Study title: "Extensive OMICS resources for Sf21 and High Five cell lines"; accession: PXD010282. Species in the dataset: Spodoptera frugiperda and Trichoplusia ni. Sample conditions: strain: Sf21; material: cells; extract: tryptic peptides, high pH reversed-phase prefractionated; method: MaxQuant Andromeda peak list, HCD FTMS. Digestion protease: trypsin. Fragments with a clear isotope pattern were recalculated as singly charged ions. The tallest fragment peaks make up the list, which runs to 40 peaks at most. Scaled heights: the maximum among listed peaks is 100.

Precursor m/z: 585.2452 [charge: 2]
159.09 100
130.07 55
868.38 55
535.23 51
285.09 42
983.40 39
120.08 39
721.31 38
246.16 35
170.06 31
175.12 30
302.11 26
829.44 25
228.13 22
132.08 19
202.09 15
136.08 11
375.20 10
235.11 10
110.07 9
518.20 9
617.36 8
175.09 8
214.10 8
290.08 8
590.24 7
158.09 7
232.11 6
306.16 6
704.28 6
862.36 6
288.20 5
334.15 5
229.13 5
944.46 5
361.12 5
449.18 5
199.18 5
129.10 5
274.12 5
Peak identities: 175.12 [y1+], 246.16 [y2+], 375.20 [y3+], 535.23 [y4+], 721.31 [y5+], 868.38 [y6+], 983.40 [y7+], 302.11 [b2+], 449.18 [b3+], 158.09 [y1-NH3+], 229.13 [y2-NH3+], 518.20 [y4-NH3+], 704.28 [y5-NH3+], 274.12 [a2+], 290.08 [int C[Carbamidomethyl]E], 306.16 [int FW-CO], 334.15 [int FW], 361.12 [int C[Carbamidomethyl]EA], 120.08 [imm. F], 159.09 [imm. W]
Likeliest peptide: WDFWC[Carbamidomethyl]EAR [high]
PTMs: carbamidomethylation on C5 | Chemical formula: C54H68N14O14S | Calculated monoisotopic mass: 1168.4760 Da | Precursor mass error: -0.1 ppm | Backbone bonds with an ion: 7 of 7 | Organism: Spodoptera frugiperda | Observed mass: 1168.476 Da | Residues the ladder does not order: none